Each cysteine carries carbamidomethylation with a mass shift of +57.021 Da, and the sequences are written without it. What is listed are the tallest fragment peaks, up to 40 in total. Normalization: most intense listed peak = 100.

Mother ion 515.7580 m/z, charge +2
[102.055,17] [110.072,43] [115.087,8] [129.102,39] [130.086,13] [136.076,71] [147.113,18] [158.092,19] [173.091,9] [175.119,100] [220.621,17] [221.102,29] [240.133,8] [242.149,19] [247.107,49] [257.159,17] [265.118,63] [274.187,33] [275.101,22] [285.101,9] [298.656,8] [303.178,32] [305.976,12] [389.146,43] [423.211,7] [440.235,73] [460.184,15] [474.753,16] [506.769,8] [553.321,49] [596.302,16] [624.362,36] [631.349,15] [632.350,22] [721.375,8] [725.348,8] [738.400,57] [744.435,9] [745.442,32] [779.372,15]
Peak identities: y1 = 175.119 | y2 = 303.178 | y3 = 440.235 | y4 = 553.321 | y5 = 624.362 | y6 = 738.400 | y1-NH3 = 158.092 | y3-NH3 = 423.211 | y6-NH3 = 721.375 | b2-H2O = 275.101 | b3-H2O = 389.146 | b4-H2O = 460.184 | a1 = 102.055 | a2 = 265.118 | immonium H = 110.072 | immonium Y = 136.076
Matches:
1. EYNALHQR (prob. 0.99)
Elemental formula: C44H67N15O14
Calculated mass: 1029.4992 Da
Matched intensity: 60%
Cleavages seen: 6 of 7
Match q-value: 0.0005
Neutral mass: 1029.501 Da
Order not fixed by the main ion series: E1-Y2

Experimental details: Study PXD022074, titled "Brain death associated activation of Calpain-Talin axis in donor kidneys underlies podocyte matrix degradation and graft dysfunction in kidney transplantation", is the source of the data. The sample comes from Homo sapiens. Sample details: run type: fraction series; material: kidney cortex biopsy, pooled; fraction: gel slice 05. The enzyme used for digestion was trypsin. Recorded on Q Exactive HF.